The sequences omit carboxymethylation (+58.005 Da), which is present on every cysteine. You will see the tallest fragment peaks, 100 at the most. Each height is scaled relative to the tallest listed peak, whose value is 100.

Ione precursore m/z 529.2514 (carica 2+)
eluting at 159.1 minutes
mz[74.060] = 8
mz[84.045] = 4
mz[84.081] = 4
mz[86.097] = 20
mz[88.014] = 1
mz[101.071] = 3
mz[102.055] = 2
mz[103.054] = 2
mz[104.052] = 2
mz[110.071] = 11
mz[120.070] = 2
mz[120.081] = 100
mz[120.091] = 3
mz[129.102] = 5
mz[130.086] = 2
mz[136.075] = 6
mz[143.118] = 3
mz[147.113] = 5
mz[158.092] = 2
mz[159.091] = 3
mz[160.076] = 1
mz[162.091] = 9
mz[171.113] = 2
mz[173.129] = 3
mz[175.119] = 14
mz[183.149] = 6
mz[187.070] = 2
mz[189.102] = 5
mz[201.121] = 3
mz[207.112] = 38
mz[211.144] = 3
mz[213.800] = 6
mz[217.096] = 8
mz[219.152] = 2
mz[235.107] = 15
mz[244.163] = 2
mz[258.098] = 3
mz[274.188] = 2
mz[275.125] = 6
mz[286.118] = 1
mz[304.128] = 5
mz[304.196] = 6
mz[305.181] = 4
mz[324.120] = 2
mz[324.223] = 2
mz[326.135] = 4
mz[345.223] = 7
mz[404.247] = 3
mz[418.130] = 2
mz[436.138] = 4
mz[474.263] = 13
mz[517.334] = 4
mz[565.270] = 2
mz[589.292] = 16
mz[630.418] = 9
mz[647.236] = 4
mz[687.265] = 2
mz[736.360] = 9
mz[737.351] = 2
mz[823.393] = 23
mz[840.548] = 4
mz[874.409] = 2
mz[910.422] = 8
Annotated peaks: 175.119 -> y1+, 274.188 -> y2+, 345.223 -> y3+, 474.263 -> y4+, 589.292 -> y5+, 736.360 -> y6+, 823.393 -> y7+, 910.422 -> y8+, 235.107 -> b2+, 158.092 -> y1-NH3+, 217.096 -> b2-H2O+, 304.128 -> b3-H2O+, 207.112 -> a2+, 143.118 -> internal-AV-CO, 171.113 -> internal-AV, 84.045 -> imm(E-H2O), 102.055 -> imm(E), 120.081 -> imm(F)
Best match: FSSFDEAVR (confident)
Modified residues: none | Mass error: +0.6 ppm | Matched intensity: 59% | Cleavages seen: 8 of 8 | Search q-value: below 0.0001 | Precursor neutral mass: 1056.488 Da | Residues whose order the peaks leave open: none

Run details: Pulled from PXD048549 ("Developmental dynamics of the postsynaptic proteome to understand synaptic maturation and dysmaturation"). Species in the dataset: Callithrix jacchus and Mus musculus. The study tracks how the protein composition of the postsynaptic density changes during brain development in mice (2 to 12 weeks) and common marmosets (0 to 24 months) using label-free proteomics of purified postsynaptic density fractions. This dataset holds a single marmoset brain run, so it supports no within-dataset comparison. Sample conditions: health: normal; time: adult; extract: postsynaptic density fraction. Peptides were generated by digestion with trypsin. Instrument used: Q Exactive HF-X. Fragmentation used: HCD.